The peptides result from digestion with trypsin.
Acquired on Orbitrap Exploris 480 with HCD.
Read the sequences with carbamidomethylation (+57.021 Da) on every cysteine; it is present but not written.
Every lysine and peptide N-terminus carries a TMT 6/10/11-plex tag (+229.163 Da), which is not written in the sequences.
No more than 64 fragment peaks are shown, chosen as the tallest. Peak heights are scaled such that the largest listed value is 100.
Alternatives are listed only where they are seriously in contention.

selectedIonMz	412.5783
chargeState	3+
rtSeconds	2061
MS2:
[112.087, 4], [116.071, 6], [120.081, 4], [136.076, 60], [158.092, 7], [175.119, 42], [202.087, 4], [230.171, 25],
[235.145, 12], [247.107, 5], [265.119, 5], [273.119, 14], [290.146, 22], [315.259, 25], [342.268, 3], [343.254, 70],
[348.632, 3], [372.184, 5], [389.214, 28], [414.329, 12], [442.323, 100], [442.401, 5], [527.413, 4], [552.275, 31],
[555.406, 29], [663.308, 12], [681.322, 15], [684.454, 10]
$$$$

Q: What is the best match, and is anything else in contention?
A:
#1 IVIEYVDR (firm)

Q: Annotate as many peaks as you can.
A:
442.323,b2
343.254,b1
136.076,imm(Y)
175.119,y1
552.275,y4
555.406,b3
389.214,y3
230.171,tag ion
315.259,a1
290.146,y2
681.322,y5
273.119,y2-NH3
414.329,a2
663.308,y5-H2O
684.454,b4
158.092,y1-NH3
372.184,y3-NH3
527.413,a3
112.087,imm(R-NH3)

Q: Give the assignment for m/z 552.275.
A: At m/z 552.275: y4, corresponding to the last 4 residues (YVDR), charge 1+.